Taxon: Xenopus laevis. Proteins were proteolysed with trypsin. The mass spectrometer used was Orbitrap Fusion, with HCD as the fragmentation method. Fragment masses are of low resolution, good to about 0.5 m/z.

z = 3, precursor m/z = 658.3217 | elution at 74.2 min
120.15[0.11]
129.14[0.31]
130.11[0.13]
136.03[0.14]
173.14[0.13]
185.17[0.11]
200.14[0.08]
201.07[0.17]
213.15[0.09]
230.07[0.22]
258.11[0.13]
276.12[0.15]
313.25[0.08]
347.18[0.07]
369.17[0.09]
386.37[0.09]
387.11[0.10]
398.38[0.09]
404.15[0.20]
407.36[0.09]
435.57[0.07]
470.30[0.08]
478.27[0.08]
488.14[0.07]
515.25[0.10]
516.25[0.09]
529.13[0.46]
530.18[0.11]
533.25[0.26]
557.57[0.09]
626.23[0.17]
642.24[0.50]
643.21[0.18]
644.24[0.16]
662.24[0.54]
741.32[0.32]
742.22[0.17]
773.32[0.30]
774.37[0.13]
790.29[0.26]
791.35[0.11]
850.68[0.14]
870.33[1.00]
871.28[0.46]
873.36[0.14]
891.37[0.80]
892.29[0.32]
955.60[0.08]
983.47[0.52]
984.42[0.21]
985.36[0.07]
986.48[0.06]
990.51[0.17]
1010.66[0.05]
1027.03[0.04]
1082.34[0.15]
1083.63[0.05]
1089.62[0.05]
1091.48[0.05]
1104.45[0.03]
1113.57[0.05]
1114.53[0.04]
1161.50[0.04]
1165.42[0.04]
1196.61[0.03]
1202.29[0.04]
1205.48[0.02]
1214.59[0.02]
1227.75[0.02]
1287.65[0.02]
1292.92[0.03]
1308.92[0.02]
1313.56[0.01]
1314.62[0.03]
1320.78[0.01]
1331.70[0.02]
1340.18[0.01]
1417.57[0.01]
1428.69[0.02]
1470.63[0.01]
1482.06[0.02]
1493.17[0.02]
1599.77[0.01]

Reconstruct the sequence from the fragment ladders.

Taking the precursor at m/z 658.3217 with its charge of 3+, we get a neutral mass of 1971.943 Da.

y ions read from the C-terminal end; the starting point is water plus a proton (19.018):
y2 276.12: +257.10 = possibly A + W, or E + K/Q, or R + T
y3 347.18: +71.06 = A
y4 404.15: +56.97 = G
y5 533.25: +129.10 = E
y6 662.24: +128.99 = E
y7 790.29: +128.05 = K/Q
y8 891.37: +101.08 = T
y9 990.51: +99.14 = V
y? 1331.70: +341.19 = a stretch of undetermined residues
Intact peptide (MH+) less the final y ion: 641.25 = a stretch of undetermined residues

Start at 1.007 (a proton) and follow the b series from the N-terminus:
b? 529.13: +528.12 = a stretch of undetermined residues
b? 642.24: +113.11 = L/I
b? 741.32: +99.08 = V
b? 870.33: +129.01 = E
b? 983.47: +113.14 = L/I

Reading, N- to C-terminus: {528.12}LVELVT(K/Q)EEGA{257.10} (unresolved stretches are given as masses). I and L are not distinguished.

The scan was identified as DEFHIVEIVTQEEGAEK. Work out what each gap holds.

Gap 528.12 -> DEFH (528.197)
Gap 257.10 -> EK (257.138)
Peptide mass: 1971.943 Da (calculated).

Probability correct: 0.99
Annotated peaks: 276.12 y_2 | 347.18 y_3 | 404.15 y_4 | 533.25 y_5 | 662.24 y_6 | 790.29 y_7 | 891.37 y_8 | 990.51 y_9 | 1331.70 y_12 | 529.13 b_4 | 642.24 b_5 | 741.32 b_6 | 870.33 b_7 | 435.57 b_7++ | 983.47 b_8 | 129.14 y_1-H2O | 258.11 y_2-H2O | 387.11 y_4-NH3 | 515.25 y_5-H2O | 773.32 y_7-NH3 | 873.36 y_8-H2O | 1214.59 y_11-H2O | 1314.62 y_12-NH3 | 120.15 immonium F | 530.18 b_4 iso1 | 643.21 b_5 iso1 | 742.22 b_6 iso1 | 774.37 y_7-NH3 iso1 | 871.28 b_7 iso1 | 892.29 y_8 iso1 | 984.42 b_8 iso1